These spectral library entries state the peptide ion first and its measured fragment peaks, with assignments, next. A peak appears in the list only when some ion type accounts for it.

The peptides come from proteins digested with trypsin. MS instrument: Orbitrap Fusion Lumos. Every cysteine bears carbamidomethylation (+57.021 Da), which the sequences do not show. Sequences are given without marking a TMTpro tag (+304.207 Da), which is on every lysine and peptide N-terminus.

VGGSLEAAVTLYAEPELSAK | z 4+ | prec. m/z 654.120
136.076		22 = immonium Y
340.188		19 = int. PEL
451.320		98 = y(1)
474.788		17 = y(6)(2+)
522.357		50 = y(2)
605.359		61 = b(4)
609.388		100 = y(3)
718.441		34 = b(5)
722.474		20 = y(4)
847.484		32 = b(6)
918.525		18 = b(7)
948.567		29 = y(6)
989.560		29 = b(8)
Confidence: near certain, 99%

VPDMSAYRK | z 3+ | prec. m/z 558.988
305.214		37 = whole tag
376.288		40 = a(1)
404.282		100 = b(1)
451.320		33 = y(1)
530.300		88 = y(6)(2+)
590.392		14 = y(2)-NH3
612.823		7 = b(8)(2+)
616.362		58 = b(3)
627.826		6 = y(8)-NH3(2+)
636.340		64 = y(8)(2+)
747.401		8 = b(4)
753.460		12 = y(3)-NH3
816.420		6 = b(5)-H2O
824.493		5 = y(4)-NH3
834.433		6 = b(5)
905.474		8 = b(6)
911.526		5 = y(5)-NH3
1059.592		7 = y(6)
1254.647		9 = y(8)-NH3
1271.671		81 = y(8)
Confidence: near certain, 99%